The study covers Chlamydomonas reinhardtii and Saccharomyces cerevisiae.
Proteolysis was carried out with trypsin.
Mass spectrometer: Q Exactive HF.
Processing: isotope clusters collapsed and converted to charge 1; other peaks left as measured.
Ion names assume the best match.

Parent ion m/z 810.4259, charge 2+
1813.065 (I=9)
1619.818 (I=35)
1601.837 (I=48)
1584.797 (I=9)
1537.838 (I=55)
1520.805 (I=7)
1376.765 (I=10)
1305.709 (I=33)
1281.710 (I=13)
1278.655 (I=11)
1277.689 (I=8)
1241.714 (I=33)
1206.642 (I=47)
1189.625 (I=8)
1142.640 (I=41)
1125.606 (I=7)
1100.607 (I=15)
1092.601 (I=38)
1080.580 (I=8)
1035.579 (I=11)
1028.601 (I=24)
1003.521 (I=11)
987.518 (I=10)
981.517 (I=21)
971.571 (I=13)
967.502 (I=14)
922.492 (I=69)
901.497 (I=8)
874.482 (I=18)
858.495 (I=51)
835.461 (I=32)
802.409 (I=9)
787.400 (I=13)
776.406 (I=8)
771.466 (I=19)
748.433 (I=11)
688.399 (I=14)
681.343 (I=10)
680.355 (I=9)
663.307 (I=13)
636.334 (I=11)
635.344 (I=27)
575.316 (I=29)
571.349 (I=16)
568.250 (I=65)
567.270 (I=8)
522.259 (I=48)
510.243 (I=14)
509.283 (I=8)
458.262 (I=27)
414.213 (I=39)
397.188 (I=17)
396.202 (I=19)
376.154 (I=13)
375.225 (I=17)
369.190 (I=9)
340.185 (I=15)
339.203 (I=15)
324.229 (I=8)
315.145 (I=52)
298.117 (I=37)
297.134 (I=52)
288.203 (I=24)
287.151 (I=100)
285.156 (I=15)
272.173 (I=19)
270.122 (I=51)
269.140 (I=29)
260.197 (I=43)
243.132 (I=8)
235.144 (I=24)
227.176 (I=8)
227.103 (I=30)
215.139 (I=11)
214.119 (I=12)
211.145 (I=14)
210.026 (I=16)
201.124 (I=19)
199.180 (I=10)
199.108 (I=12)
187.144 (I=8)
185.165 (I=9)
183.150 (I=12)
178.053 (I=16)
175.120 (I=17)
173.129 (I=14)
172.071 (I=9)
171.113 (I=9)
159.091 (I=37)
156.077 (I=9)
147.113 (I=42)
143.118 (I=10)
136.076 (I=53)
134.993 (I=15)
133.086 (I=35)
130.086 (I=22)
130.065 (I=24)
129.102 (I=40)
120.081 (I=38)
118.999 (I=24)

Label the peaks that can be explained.
y1-18	129.102
y1-17	130.086
int(GL-28)	143.118
y1	147.113
imm(W)	159.091
int(GL)	171.113
int(NG)	172.071
int(LS-28)	173.129
int(LI-28)	199.180
int(LS)	201.124
int(VN)	214.119
int(LI)	227.176
y2	260.197
int(NGL)	285.156
a2	287.151
b2-18	297.134
b2-17	298.117
b2	315.145
y3	375.225
int(IM(ox)D)	376.154
b3-18	396.202
b3-17	397.188
b3	414.213
y4-64	458.262
y9-18^2	509.283
b4-18	510.243
y4	522.259
b5-18	567.270
b5-17	568.250
y5-64	571.349
y5	635.344
b6-18	680.355
b6-17	681.343
y6	748.433
y7-64	771.466
y7	835.461
y8-64	858.495
y8	922.492
b9-18	967.502
y10-64	1028.601
y9	1035.579
b10-18	1080.580
y10	1092.601
y11-64	1142.640
y11-17	1189.625
y11	1206.642
y12-64	1241.714
y12	1305.709

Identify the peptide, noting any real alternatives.
1. QWVNGLSSLIM(ox)DLK - 0.99